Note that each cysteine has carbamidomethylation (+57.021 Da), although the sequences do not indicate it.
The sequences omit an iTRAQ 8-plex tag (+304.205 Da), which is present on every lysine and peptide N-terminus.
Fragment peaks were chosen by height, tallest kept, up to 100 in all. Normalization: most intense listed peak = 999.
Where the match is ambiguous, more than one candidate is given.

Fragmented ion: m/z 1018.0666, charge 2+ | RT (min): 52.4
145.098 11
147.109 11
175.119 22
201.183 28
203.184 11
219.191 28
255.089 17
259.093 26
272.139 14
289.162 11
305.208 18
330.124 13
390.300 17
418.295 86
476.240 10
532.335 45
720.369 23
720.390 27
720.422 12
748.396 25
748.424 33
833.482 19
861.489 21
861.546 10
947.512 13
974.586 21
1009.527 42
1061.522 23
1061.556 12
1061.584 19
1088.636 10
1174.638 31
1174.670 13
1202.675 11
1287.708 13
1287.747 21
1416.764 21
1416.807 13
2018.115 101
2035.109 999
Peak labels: 418.295 is b1, 532.335 is b2, 748.424 is b4, 1174.638 is y10, 720.369 is y6, 175.119 is y1, 861.489 is b5, 974.586 is b6, 1416.764 is y12, 390.300 is a1, 272.139 is y2-NH3, 947.512 is y8, 1287.708 is y11, 1174.670 is a8, 1061.556 is y9, 720.422 is a4, 1202.675 is b8, 289.162 is y2, 1088.636 is b7
Hits:
* LNSELLNNLGNFINR | 0.99
Modifications: only the fixed ones | Elemental formula: C82[13C]7H147N26[15N]O27 | Theoretical neutral mass: 2034.1165 Da | Matched intensity: 23% | Observed mass: 2034.119 Da

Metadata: The sample originates from Arachis hypogaea. Sample details: run type: fraction series; material: shell; extract: high-pH reversed-phase peptide fraction; itraq channels: mixed treatment conditions. The digesting enzyme was trypsin. The instrument used was TripleTOF 5600.